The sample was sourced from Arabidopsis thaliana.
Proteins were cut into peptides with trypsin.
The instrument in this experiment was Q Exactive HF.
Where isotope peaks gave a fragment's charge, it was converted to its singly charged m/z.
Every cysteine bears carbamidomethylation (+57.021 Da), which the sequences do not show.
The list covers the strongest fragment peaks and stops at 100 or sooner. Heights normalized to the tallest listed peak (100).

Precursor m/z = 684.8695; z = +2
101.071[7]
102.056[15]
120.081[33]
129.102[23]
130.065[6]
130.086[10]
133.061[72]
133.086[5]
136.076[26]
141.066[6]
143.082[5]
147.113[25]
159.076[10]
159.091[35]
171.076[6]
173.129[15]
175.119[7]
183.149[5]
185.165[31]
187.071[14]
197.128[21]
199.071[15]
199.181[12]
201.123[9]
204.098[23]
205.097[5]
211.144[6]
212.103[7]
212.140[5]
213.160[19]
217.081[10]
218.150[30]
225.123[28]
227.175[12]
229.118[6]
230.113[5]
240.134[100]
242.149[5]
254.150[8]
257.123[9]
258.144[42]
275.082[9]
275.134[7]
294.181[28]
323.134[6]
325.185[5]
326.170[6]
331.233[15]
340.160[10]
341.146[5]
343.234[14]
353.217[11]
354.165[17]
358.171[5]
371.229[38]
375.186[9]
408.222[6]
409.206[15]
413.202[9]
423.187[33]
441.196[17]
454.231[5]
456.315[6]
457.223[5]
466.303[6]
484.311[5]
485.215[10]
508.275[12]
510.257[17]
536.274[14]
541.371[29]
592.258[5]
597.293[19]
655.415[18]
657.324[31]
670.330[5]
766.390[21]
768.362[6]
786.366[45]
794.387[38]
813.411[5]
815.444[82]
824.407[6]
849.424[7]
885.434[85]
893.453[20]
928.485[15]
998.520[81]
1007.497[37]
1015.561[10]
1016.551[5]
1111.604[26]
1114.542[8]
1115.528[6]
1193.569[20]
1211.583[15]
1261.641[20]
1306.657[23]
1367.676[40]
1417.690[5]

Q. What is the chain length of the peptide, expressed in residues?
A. Its length is 12 residues.

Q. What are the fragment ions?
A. 147.113 is y1 | 294.181 is y2 | 409.206 is y3 | 510.257 is y4 | 657.324 is y5 | 786.366 is y6 | 885.434 is y7 | 998.520 is y8 | 1111.604 is y9 | 159.076 is b2 | 258.144 is b3 | 371.229 is b4 | 484.311 is b5 | 129.102 is y1-H2O | 130.086 is y1-NH3 | 768.362 is y6-H2O | 141.066 is b2-H2O | 240.134 is b3-H2O | 353.217 is b4-H2O | 466.303 is b5-H2O | 343.234 is a4 | 456.315 is a5 | 102.056 is E immonium | 120.081 is F immonium

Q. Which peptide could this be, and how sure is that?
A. GTVILVEFTDFK
Assignment confidence: 0.90

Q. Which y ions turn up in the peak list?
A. y1, y2, y3, y4, y5, y6, y7, y8 and y9.

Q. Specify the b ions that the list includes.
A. b2, b3, b4 and b5.

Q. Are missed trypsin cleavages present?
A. No missed cleavages.